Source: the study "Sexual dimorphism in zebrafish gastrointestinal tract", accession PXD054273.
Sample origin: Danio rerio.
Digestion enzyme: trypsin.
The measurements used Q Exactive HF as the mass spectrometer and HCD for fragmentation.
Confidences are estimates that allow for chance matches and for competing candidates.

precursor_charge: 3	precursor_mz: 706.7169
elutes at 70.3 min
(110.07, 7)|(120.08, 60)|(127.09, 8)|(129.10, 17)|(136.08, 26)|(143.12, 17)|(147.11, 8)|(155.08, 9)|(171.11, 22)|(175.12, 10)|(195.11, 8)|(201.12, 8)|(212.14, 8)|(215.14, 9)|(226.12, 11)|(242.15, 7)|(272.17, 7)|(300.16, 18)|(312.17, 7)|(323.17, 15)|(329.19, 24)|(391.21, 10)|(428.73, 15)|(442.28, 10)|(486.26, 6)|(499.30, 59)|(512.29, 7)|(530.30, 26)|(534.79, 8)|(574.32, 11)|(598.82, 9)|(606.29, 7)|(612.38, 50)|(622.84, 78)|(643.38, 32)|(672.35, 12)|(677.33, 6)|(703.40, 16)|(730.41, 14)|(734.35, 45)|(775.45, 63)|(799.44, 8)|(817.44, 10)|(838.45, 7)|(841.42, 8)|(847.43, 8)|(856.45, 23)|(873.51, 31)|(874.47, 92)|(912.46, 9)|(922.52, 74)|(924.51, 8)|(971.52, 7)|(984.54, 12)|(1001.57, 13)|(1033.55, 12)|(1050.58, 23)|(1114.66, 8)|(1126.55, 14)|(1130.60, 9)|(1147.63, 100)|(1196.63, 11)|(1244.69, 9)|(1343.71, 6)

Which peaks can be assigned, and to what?
y1 +R at 175.12; y2 +P at 272.17; y3 +G at 329.19; y5 +GL at 499.30; y6 +I at 612.38; y7 +Y at 775.45; y8 +F at 922.52; y9 +Q at 1050.58; y10 +P at 1147.63; y10^2 at 574.32; y11 +P at 1244.69; y11^2 at 622.84; b6 at 530.30; b7 +L at 643.38; b8 +S at 730.41; b9 +S at 817.44; b10 +G at 874.47; b11 +P at 971.52; b11^2 at 486.26; b12^2 +P at 534.79; b13 +Q at 1196.63; b13^2 at 598.82; b14 +F at 1343.71; b14^2 at 672.35; y9-17 at 1033.55; y10-17 at 1130.60; b3-17 at 226.12; b4-18 at 312.17; b6-18 at 512.29; b9-18 at 799.44; b10-18 at 856.45; b10-18^2 at 428.73; int GP-28 at 127.09; int IG-28 at 143.12; int GP at 155.08; int IG at 171.11; int PP at 195.11; int SI at 201.12; int PPQ at 323.17; Imm-F at 120.08; Imm-Y at 136.08

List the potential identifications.
1. KGGSSILSSGPPQFYIGLGPR	99%

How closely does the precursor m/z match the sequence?
+0.9 ppm, based on a calculated m/z of 706.7163.